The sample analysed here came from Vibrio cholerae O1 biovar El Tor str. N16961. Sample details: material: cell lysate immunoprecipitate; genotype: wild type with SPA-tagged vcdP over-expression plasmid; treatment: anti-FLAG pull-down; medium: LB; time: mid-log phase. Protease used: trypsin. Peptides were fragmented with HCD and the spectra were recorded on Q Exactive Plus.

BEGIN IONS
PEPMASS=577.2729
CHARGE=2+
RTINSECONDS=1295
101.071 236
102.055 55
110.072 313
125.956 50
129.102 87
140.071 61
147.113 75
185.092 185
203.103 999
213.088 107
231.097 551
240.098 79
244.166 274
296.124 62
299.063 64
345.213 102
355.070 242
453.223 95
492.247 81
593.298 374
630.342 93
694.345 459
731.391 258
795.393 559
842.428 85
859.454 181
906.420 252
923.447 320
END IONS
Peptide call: TEQTTTM(+15.99)TPK
Match probability: 99%
Molecular formula: C46H80N12O20S; Theoretical neutral mass: 1152.5333 Da; Matched intensity: 82%; Cleavages seen: 8 of 9; Protein match: Uridine kinase (udk, Q9KT67); Observed mass: 1152.531 Da; Order taken from the database: T1-E2
Peak assignments:
147.11  y1
244.17  y2
345.21  y3
492.25  y4
593.30  y5
694.35  y6
795.39  y7
923.45  y8
231.10  b2
129.10  y1-18
630.34  y6-64
731.39  y7-64
859.45  y8-64
906.42  y8-17
453.22  y8-18^2
213.09  b2-18
203.10  a2
101.07  imm Q
102.06  imm E